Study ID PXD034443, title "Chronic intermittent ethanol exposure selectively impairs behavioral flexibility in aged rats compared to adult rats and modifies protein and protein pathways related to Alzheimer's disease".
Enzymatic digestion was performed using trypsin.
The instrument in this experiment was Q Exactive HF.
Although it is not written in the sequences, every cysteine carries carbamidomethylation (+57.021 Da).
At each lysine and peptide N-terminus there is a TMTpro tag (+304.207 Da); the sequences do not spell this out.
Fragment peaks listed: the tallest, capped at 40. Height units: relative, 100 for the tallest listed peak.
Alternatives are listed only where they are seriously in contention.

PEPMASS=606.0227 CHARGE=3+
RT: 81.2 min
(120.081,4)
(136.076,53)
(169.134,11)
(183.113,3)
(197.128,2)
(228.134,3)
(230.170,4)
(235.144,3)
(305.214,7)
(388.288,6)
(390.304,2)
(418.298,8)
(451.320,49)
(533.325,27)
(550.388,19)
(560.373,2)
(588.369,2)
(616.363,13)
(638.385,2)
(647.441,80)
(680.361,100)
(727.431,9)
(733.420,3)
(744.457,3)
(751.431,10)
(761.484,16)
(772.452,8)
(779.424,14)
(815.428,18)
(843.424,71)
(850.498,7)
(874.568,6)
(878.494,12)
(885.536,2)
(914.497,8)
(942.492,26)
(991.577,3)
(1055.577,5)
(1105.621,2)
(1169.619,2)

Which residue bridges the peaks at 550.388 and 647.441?
Difference 97.053, in line with proline (P) (residue mass 97.053).

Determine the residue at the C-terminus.
K, that is, lysine.

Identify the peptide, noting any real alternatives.
1) LDM[+15.9949]YVLNPVK	secure

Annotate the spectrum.
b3 (680.361), y3 (647.441), b4 (843.424), imm(Y) (136.076), y1 (451.320), b2 (533.325), b5 (942.492), y2 (550.388), a4 (815.428), y4 (761.484), b4-CH4SO (779.424), b3-CH4SO (616.363), b5-CH4SO (878.494), int(PV-CO) (169.134), b1 (418.298), a5 (914.497), whole tag (305.214), y5 (874.568), b6 (1055.577), y4-NH3 (744.457), int(LN) (228.134), b6-CH4SO (991.577), b7-CH4SO (1105.621), b7 (1169.619), int(PV) (197.128), a1 (390.304)

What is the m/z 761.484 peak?
The signal at m/z 761.484 corresponds to y4, namely the last 4 residues (NPVK), charge 1+.